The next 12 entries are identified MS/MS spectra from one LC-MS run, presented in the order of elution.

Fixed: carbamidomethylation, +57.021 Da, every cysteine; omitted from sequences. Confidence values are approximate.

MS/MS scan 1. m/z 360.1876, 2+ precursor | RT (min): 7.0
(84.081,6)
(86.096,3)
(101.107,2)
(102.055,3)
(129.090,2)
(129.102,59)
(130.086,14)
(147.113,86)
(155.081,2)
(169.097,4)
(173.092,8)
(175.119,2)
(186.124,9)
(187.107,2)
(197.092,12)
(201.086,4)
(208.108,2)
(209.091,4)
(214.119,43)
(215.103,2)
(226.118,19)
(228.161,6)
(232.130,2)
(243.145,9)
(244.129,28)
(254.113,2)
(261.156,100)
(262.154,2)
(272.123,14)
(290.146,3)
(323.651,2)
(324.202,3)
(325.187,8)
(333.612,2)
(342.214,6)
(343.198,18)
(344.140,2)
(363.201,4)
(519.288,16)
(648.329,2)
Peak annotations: 175.119 -> y(1), 262.154 -> y(2), 363.201 -> y(3), 519.288 -> y(5), 648.329 -> y(6), 201.086 -> b(2), 173.092 -> a(2), 102.055 -> immonium E
First choice: AEGVTSR
Confidence: fairly high, 90%
Mods: none
Monoisotopic mass: 718.3610 Da

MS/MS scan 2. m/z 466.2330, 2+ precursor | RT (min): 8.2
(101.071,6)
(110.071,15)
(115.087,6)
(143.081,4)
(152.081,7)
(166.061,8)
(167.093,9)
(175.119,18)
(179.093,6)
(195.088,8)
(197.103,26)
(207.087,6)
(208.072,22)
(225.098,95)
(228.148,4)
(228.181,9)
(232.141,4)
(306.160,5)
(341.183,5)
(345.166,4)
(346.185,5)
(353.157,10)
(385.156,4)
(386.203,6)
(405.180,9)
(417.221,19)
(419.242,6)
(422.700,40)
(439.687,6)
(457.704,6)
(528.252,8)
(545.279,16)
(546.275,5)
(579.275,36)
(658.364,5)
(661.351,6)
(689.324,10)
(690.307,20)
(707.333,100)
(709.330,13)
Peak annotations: 175.119 -> y(1), 232.141 -> y(2), 346.185 -> y(3), 417.221 -> y(4), 545.279 -> y(5), 658.364 -> y(6), 528.252 -> y(5)-NH3, 101.071 -> immonium Q
First choice: EGSLQANGR
Confidence: fairly high, 90%
Mods: none
Monoisotopic mass: 930.4519 Da
Likely interfering peptide: SHQCLMR (2+), giving 225.098 -> b(2), 306.160 -> y(2), 353.157 -> b(3), 419.242 -> y(3), 579.275 -> y(4), 707.333 -> y(5)

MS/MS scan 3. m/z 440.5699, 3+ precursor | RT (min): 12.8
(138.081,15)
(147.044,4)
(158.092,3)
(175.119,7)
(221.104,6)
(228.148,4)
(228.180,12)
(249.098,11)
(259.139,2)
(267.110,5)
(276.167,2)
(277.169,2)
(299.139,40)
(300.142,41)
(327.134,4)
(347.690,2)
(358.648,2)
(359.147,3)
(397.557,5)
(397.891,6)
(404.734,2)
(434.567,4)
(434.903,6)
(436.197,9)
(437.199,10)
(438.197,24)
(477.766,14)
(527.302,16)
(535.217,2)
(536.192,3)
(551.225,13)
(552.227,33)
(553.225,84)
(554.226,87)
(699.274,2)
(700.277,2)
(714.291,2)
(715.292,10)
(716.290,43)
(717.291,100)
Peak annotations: 175.119 -> y(1), 347.690 -> y(5)++, 477.766 -> y(7)++, 527.302 -> y(8)++, 397.557 -> y(9)+++, 267.110 -> b(2), 158.092 -> y(1)-NH3, 249.098 -> b(2)-H2O, 434.567 -> prec-H2O+++, 397.891 -> y(9)+++ M+1, 434.903 -> prec-H2O+++ M+1
First choice: EHVFIHERPR
Confidence: fairly high, 90%
Mods: none
Monoisotopic mass: 1318.6895 Da

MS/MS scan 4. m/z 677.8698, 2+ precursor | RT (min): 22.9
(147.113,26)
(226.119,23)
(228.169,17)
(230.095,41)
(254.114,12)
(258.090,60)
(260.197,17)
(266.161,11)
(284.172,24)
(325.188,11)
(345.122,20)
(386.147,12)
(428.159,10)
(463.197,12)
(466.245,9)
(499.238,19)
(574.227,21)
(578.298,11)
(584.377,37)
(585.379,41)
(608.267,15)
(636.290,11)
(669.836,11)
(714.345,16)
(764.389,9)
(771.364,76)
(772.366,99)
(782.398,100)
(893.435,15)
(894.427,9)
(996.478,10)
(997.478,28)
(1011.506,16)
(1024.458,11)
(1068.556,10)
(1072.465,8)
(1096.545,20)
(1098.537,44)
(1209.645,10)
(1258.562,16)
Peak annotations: 147.113 -> y(1), 260.197 -> y(2), 584.377 -> y(5), 771.364 -> b(7), 996.478 -> b(9)
First choice: RDLSPSDPQVLK
Confidence: fairly high, 90%
Mods: none
Monoisotopic mass: 1353.7252 Da

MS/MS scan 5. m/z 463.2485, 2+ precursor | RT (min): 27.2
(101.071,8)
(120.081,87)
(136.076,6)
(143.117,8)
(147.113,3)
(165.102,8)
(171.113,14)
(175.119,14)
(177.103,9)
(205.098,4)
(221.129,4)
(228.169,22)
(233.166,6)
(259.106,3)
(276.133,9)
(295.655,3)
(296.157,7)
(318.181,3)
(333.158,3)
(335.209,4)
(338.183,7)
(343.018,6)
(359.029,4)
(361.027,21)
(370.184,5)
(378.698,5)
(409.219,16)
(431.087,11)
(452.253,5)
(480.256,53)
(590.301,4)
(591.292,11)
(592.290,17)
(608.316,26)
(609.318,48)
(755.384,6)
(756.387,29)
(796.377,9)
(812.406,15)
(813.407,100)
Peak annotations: 175.119 -> y(1), 338.183 -> y(2), 409.219 -> y(3), 480.256 -> y(4), 608.316 -> y(5), 755.384 -> y(6), 812.406 -> y(7), 171.113 -> b(2), 318.181 -> b(3), 591.292 -> y(5)-NH3, 143.117 -> a(2), 177.103 -> internal GF-CO, 205.098 -> internal GF, 276.133 -> internal FQ, 333.158 -> internal GFQ, 101.071 -> immonium Q, 120.081 -> immonium F, 136.076 -> immonium Y
First choice: LGFQAAYR
Confidence: high, 99%
Mods: none
Monoisotopic mass: 924.4818 Da

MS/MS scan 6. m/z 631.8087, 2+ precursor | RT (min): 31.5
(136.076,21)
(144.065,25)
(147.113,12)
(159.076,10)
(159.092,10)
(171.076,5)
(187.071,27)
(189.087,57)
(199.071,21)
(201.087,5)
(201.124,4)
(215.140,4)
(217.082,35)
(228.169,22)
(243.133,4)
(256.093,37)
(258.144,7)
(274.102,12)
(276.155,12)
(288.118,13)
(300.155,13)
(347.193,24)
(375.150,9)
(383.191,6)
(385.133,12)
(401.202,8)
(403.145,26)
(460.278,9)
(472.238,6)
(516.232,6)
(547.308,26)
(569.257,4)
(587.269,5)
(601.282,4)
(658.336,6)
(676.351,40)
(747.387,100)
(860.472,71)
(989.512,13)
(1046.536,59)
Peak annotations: 147.113 -> y(1), 276.155 -> y(2), 347.193 -> y(3), 460.278 -> y(4), 547.308 -> y(5), 676.351 -> y(6), 747.387 -> y(7), 860.472 -> y(8), 989.512 -> y(9), 1046.536 -> y(10), 217.082 -> b(2), 274.102 -> b(3), 403.145 -> b(4), 516.232 -> b(5), 587.269 -> b(6), 258.144 -> y(2)-H2O, 658.336 -> y(6)-H2O, 199.071 -> b(2)-H2O, 256.093 -> b(3)-H2O, 385.133 -> b(4)-H2O, 569.257 -> b(6)-H2O, 189.087 -> a(2), 375.150 -> a(4), 159.076 -> internal TG, 187.071 -> internal GE, 201.087 -> internal AE, 201.124 -> internal SL, 215.140 -> internal EL-CO, 243.133 -> internal EL, 288.118 -> internal TGE, 300.155 -> internal GEL, 401.202 -> internal TGEL
First choice: DTGELAESLAEK
Confidence: high, 99%
Mods: none
Monoisotopic mass: 1261.6038 Da

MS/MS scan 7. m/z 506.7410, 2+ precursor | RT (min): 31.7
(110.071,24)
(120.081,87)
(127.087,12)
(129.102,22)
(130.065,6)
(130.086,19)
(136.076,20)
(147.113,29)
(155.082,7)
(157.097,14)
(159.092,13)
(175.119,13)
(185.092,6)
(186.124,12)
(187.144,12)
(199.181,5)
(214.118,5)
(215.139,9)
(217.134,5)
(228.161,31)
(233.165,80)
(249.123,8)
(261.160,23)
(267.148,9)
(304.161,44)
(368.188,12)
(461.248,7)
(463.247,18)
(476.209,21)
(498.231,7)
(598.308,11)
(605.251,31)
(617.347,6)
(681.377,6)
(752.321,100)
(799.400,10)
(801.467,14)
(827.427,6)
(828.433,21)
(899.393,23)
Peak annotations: 175.119 -> y(1), 304.161 -> y(2), 476.209 -> y(4), 605.251 -> y(5), 752.321 -> y(6), 899.393 -> y(7), 261.160 -> b(2), 233.165 -> a(2), 498.231 -> prec-NH3++, 120.081 -> immonium F
First choice: LFFEGDER
Confidence: high, 99%
Mods: none
Monoisotopic mass: 1011.4662 Da

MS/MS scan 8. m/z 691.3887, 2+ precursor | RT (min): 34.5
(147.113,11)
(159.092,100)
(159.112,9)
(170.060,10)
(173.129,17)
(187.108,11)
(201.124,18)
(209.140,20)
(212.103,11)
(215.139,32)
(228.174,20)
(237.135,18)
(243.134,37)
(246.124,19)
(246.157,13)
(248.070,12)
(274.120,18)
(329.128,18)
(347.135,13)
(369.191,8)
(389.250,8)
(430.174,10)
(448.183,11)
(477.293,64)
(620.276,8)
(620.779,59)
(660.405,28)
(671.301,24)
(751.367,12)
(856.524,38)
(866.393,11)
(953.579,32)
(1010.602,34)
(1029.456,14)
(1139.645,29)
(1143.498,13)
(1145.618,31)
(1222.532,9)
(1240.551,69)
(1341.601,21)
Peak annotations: 389.250 -> y(3), 660.405 -> y(6), 856.524 -> y(8), 953.579 -> y(9), 477.293 -> y(9)++, 1010.602 -> y(10), 1139.645 -> y(11), 243.134 -> b(2), 215.139 -> a(2)
First choice: LEEGPPVTAVLTR
Confidence: high, 99%
Mods: none
Monoisotopic mass: 1380.7613 Da

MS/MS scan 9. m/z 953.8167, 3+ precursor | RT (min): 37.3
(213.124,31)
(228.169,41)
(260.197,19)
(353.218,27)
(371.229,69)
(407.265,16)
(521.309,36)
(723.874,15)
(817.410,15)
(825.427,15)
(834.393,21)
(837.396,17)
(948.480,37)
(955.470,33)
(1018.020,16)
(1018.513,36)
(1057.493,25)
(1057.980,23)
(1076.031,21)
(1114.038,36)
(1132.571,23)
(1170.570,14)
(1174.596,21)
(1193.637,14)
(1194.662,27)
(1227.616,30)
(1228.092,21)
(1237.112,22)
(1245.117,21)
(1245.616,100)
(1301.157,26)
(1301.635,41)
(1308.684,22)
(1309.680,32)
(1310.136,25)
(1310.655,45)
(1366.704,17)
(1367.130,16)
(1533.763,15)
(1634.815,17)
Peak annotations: 260.197 -> y(2), 407.265 -> y(3), 521.309 -> y(4), 1193.637 -> y(11), 1308.684 -> y(12), 817.410 -> y(15)++, 1018.020 -> y(20)++, 1245.117 -> y(24)++, 371.229 -> b(3), 825.427 -> b(7), 353.218 -> b(3)-H2O, 1309.680 -> b(13)-H2O, 1310.655 -> b(13)-NH3, 1533.763 -> b(15)-H2O, 1018.513 -> y(20)++ M+1
First choice: KIEPELDGSSAVTSHDSSTNGLINFIK
Confidence: fairly high, 90%
Mods: none
Monoisotopic mass: 2858.4298 Da

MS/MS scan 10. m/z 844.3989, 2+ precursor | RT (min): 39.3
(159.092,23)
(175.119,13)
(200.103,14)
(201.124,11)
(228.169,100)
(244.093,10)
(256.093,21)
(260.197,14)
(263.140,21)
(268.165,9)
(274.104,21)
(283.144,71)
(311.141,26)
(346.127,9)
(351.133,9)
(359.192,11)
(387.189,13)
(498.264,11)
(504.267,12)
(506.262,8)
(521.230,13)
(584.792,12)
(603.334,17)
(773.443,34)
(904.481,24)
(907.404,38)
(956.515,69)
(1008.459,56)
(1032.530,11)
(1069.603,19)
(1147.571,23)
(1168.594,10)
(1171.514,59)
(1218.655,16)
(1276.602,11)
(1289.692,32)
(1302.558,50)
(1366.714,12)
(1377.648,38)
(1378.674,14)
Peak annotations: 260.197 -> y(2), 504.267 -> y(4), 603.334 -> y(5), 773.443 -> y(7), 904.481 -> y(8), 1032.530 -> y(9), 1147.571 -> y(10), 1276.602 -> y(11), 1377.648 -> y(12), 311.141 -> b(2), 283.144 -> a(2), 346.127 -> internal TED
First choice: YFTEDQMGIVEDIK
Confidence: high, 99%
Mods: none
Monoisotopic mass: 1686.7811 Da
Likely interfering peptide: GTDIMYTGTLDCWR (2+), giving 175.119 -> y(1), 274.104 -> b(3), 387.189 -> b(4), 521.230 -> y(3), 907.404 -> y(7), 1008.459 -> y(8), 1171.514 -> y(9), 1302.558 -> y(10)

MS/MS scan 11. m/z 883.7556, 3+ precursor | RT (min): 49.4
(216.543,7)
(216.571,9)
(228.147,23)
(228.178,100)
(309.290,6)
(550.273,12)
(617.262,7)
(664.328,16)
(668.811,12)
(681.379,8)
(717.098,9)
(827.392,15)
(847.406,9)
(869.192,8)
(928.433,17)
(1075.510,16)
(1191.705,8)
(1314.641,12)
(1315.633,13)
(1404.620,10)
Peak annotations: 550.273 -> y(4), 664.328 -> y(5), 827.392 -> y(6), 928.433 -> y(7), 1075.510 -> y(8), 1404.620 -> y(11), 847.406 -> b(8)
First choice: YSIGEPTVPSTIAEEFTYNPFMR
Confidence: fairly high, 90%
Mods: none
Monoisotopic mass: 2648.2469 Da

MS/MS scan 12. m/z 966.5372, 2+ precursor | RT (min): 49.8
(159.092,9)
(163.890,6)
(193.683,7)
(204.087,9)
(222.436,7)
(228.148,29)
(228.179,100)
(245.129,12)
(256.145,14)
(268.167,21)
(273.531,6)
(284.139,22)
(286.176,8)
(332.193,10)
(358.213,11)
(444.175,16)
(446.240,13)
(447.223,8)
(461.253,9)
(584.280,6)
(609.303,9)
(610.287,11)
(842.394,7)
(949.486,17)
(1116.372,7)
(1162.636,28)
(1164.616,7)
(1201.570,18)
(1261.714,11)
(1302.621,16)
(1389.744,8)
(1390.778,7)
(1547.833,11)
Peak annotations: 1162.636 -> y(11), 1261.714 -> y(12), 1389.744 -> y(14), 1547.833 -> y(16), 286.176 -> b(3), 268.167 -> b(3)-H2O
First choice: VSVVGTGAVGMACAVSILLK
Confidence: fairly high, 90%
Mods: only the fixed ones
Monoisotopic mass: 1931.0584 Da

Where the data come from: This one is from Equus caballus. Paired proteomic comparison of seminal plasma and spermatozoa fractions obtained from the same ejaculates of adult stallions. The aim is to compare abundance-based functional specialization between the two semen compartments. Conditions of this sample: material: spermatozoa (semen pellet). The protein sample was treated with trypsin for digestion. Which instrument and fragmentation? Q Exactive HF and HCD.